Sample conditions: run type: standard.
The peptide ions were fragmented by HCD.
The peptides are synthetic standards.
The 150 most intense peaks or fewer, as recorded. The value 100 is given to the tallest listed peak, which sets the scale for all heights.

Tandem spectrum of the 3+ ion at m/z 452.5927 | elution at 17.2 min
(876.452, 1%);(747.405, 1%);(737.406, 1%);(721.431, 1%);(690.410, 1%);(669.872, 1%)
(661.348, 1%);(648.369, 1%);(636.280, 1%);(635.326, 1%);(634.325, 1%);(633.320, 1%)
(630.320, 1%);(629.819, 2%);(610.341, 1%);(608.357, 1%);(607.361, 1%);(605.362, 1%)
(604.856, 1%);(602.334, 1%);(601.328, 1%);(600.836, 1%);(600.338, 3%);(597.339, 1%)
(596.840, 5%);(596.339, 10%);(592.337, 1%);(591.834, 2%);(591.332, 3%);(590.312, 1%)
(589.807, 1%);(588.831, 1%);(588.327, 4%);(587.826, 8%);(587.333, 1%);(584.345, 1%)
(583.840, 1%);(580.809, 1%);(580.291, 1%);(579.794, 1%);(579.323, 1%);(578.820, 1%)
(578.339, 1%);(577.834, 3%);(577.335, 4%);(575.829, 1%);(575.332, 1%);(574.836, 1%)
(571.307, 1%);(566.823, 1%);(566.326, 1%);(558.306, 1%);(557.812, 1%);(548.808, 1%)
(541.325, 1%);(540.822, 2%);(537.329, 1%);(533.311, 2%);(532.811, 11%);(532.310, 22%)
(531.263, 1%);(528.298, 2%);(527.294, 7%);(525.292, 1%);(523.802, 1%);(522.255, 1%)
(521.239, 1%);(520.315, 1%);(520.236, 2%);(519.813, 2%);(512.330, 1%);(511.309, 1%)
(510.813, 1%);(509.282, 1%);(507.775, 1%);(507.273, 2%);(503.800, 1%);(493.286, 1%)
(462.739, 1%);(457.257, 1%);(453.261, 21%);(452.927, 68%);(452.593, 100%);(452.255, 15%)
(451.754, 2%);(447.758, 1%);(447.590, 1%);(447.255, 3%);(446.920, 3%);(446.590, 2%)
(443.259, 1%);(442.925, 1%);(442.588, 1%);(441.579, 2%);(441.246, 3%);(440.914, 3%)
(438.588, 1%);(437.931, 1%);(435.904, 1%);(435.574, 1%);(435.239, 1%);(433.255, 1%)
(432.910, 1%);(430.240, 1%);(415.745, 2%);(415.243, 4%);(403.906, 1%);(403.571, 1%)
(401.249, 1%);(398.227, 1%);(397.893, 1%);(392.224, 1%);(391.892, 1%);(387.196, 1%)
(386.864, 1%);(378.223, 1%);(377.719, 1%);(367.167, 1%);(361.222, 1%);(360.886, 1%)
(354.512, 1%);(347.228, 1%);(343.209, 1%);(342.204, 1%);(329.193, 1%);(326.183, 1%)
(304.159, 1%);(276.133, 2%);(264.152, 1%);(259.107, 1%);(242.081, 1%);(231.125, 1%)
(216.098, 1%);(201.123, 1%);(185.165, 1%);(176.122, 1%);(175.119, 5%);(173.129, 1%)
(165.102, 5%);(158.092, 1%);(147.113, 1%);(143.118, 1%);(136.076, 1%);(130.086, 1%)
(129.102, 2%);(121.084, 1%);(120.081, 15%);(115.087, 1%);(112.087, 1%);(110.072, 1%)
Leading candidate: FQGLRARPSPAR, 99%
Modifications: none; Chemical formula: C59H98N22O15; Theoretical neutral mass: 1354.7582 Da; Bonds covered: 8 of 11
Annotated peaks: immonium R-NH3 at 112.087 | immonium F at 120.081 | immonium F+i at 121.084 | y1-NH3 at 158.092 | y1 at 175.119 | y1+i at 176.122 | b2-NH3 at 259.107 | y5(2+) at 264.152 | b2 at 276.133 | y3-NH3 at 326.183 | y6(2+) at 342.204 | y3 at 343.209 | y10(3+) at 360.886 | y10(3+)+i at 361.222 | y7(2+) at 377.719 | y7(2+)+i at 378.223 | y11(3+) at 403.571 | y11(3+)+i at 403.906 | b7(2+) at 415.243 | b7(2+)+i at 415.745 | y4 at 430.240 | precursor-H2O(3+) at 446.590 | precursor-NH3(3+) at 446.920 | y8-NH3(2+) at 447.255 | y8-NH3(2+)+i at 447.758 | precursor(3+) at 452.593 | precursor(3+)+i at 452.927 | precursor(3+)+2i at 453.261 | y9-NH3(2+) at 503.800 | y5-H2O at 509.282 | y5 at 527.294 | y5+i at 528.298 | y10-NH3(2+) at 532.310 | y10-NH3(2+)+i at 532.811 | y10-NH3(2+)+2i at 533.311 | y10(2+) at 540.822 | y10(2+)+i at 541.325 | b11(2+) at 591.332 | b11(2+)+i at 591.834 | b11(2+)+2i at 592.337 | y11-NH3(2+) at 596.339 | y11-NH3(2+)+i at 596.840 | y11-NH3(2+)+2i at 597.339 | y11(2+) at 604.856 | y11(2+)+i at 605.362 | y7-NH3 at 737.406